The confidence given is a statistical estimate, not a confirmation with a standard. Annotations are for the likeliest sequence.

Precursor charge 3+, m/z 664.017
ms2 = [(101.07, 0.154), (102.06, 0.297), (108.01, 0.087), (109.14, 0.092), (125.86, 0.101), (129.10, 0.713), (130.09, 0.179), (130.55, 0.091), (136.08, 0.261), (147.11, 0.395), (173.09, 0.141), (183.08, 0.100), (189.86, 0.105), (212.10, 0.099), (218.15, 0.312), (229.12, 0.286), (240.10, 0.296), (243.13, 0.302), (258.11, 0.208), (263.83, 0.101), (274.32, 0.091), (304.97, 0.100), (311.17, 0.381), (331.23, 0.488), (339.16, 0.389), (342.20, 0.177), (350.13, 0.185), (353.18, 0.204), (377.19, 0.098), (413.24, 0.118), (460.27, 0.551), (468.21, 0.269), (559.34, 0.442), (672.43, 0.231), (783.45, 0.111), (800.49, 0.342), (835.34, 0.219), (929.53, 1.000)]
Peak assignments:
- 101.07: Q immonium
- 102.06: a1
- 129.10: y1-H2O
- 130.09: y1-NH3
- 136.08: Y immonium
- 147.11: y1
- 173.09: a2
- 183.08: b2-H2O
- 218.15: y2
- 229.12: int. VE
- 240.10: b3-H2O
- 243.13: int. IE
- 258.11: b3
- 331.23: y3
- 339.16: b4-H2O
- 342.20: int. DLI
- 350.13: int. YAD
- 413.24: int. ADLI
- 460.27: y4
- 468.21: b5-H2O
- 559.34: y5
- 672.43: y6
- 800.49: y7
- 835.34: b8
- 929.53: y8
Best candidate: EAGVEYADLIEQLVELAK (confident)
Intensity explained: 83%; Observed mass: 1989.029 Da

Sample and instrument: Sample: Bacillus subtilis subsp. subtilis str. 168. Protease used: trypsin. Which instrument? Q Exactive.